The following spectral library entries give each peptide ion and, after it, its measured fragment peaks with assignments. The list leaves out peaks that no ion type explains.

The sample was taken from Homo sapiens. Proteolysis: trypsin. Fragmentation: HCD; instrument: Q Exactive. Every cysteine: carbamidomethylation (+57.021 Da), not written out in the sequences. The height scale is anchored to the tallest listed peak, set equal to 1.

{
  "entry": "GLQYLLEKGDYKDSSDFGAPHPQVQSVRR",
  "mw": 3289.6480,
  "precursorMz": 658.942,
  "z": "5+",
  "peaks": [[136.076, 0.42, "imm. Y"], [143.118, 1.00, "a2"], [171.113, 0.39, "b2"], [175.119, 0.27, "y1"], [235.122, 0.17, "PH internal"], [249.160, 0.24, "YL-28 internal"], [264.135, 0.16, "QY-28 internal"], [277.155, 0.19, "YL internal"], [292.131, 0.13, "QY internal"], [299.172, 0.42, "b3"], [401.896, 0.19, "y10^3"], [405.213, 0.08, "LQY internal"], [462.236, 0.15, "b4"], [485.284, 0.93, "y8^2"], [493.606, 0.10, "y13^3"], [493.937, 0.10, "y13^3 M+1"], [553.814, 0.13, "y9^2"], [560.958, 0.08, "y15^3"], [575.323, 0.10, "b5"], [602.340, 0.81, "y10^2"], [628.312, 0.10, "y17^3"], [666.370, 0.55, "y12^2"], [671.007, 0.11, "y18^3"], [725.365, 0.18, "y19^3"], [739.904, 0.67, "y13^2"], [782.716, 0.17, "y21^3"], [797.416, 0.24, "y14^2"], [825.414, 0.12, "y22^3"], [825.745, 0.21, "y22^3 M+1"], [840.934, 0.22, "y15^2"], [884.450, 0.31, "y16^2"], [906.121, 0.11, "y24^3"], [941.961, 0.26, "y17^2"], [1117.586, 0.15, "b10"]]
}
Match confidence: very strong, 99%